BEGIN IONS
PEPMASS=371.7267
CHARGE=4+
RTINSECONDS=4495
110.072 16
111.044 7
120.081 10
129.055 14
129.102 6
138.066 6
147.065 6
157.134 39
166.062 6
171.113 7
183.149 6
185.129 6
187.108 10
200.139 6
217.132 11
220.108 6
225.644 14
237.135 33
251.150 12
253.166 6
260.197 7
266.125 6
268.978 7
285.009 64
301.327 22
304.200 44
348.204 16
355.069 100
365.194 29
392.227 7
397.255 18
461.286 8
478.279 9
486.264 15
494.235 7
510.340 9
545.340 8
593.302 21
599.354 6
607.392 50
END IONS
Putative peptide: VHQLDVAIPLHLK at M+1 (0.90)
Cleavages seen: 8 of 12 | Observed mass: 1482.878 Da (M+1 peak)
Labelled peaks:
607.39	y5
304.20	y5++
237.14	b2
365.19	b3
593.30	b5
397.26	y3
110.07	imm. H
348.20	internal PLH
510.34	y4
478.28	b4
461.29	internal IPLH
260.20	y2
494.24	internal HQLD
129.10	y1-H2O

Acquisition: The biological material was derived from Mus musculus. Conditions of this sample: strain: C57BL/10J; extract: SDS lysate, MED FASP LysC and trypsin digest. Protease for the digest: trypsin. Precursors were fragmented using HCD; instrument: Q Exactive HF.